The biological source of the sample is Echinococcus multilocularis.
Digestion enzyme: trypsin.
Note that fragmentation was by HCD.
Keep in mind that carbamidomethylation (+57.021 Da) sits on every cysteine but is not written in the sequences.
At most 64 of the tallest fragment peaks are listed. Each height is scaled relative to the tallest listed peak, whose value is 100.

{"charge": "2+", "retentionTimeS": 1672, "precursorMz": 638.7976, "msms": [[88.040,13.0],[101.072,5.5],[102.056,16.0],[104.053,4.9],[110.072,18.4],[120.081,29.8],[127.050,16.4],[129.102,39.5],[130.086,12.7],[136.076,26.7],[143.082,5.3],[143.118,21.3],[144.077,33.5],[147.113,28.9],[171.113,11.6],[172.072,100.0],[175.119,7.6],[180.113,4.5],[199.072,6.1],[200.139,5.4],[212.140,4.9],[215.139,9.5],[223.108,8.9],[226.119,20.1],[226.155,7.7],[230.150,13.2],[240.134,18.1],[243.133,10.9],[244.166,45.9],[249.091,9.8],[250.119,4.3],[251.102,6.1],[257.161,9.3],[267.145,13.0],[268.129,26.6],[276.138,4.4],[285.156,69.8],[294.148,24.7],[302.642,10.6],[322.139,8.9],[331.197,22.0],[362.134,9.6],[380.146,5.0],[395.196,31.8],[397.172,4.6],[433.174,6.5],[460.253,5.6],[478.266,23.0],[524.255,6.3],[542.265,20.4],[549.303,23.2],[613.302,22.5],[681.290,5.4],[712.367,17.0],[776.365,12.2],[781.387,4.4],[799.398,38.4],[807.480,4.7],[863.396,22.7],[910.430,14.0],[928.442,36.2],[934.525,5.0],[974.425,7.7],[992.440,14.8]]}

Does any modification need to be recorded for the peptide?
Yes, record oxidation on M10.

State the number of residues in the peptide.
It contains 11 residues.

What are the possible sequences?
NGLESYAFTM(+15.99)K (confidence 99%)

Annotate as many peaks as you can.
102.056 imm(E), 104.053 imm(M), 120.081 imm(F), 129.102 y(1)-H2O+, 130.086 y(1)-NH3+, 136.076 imm(Y), 143.118 internal-GL-CO, 144.077 a(2)+, 147.113 y(1)+, 171.113 internal-GL, 172.072 b(2)+, 215.139 internal-LE-CO, 223.108 internal-SY-CO, 230.150 y(2)-CH4SO+, 243.133 internal-LE, 249.091 internal-TM(+15.99), 251.102 internal-SY, 257.161 a(3)+, 267.145 b(3)-H2O+, 268.129 b(3)-NH3+, 276.138 y(2)-H2O+, 285.156 b(3)+, 294.148 y(2)+, 322.139 internal-SYA, 331.197 y(3)-CH4SO+, 362.134 internal-ESY-H2O, 380.146 internal-ESY, 395.196 y(3)+, 397.172 b(4)-NH3+, 478.266 y(4)-CH4SO+, 524.255 y(4)-H2O+, 542.265 y(4)+, 549.303 y(5)-CH4SO+, 613.302 y(5)+, 712.367 y(6)-CH4SO+, 776.365 y(6)+, 799.398 y(7)-CH4SO+, 863.396 y(7)+, 928.442 y(8)-CH4SO+, 974.425 y(8)-H2O+, 992.440 y(8)+

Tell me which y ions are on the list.
y1, y2, y3, y4, y5, y6, y7 and y8.